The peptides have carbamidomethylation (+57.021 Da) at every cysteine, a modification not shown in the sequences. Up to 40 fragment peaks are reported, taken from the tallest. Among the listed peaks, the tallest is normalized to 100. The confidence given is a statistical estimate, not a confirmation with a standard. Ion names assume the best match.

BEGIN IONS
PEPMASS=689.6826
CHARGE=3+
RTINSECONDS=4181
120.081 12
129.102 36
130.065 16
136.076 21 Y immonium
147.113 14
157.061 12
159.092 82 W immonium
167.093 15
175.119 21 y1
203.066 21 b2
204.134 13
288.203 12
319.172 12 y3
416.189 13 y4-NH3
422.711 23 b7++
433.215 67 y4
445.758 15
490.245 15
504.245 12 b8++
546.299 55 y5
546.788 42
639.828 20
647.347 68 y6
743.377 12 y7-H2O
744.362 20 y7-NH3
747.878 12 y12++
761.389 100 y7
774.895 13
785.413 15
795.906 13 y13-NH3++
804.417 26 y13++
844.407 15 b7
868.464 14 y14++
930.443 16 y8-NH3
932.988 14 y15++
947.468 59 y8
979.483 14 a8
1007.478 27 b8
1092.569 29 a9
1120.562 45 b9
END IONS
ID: SDEKLRDYIWNTLNSGR [0.99]
Calculated monoisotopic mass: 2066.0181 Da; Mass error: +3.8 ppm; Intensity explained: 76%; Order taken from the database: S1-D2, R6-D7, S15-G16

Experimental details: The sample was obtained from Homo sapiens. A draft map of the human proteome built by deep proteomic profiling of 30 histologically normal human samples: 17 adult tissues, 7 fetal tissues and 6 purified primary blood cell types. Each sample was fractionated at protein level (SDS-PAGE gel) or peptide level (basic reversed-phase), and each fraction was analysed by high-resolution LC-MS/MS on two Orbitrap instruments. Experimental condition: clinical group: histologically normal; time: adult; material: B cells; extract: SDS-PAGE gel protein fractionation; method: gel fractionation, LTQ Orbitrap Elite; fraction: 22. Peptides were fragmented with HCD.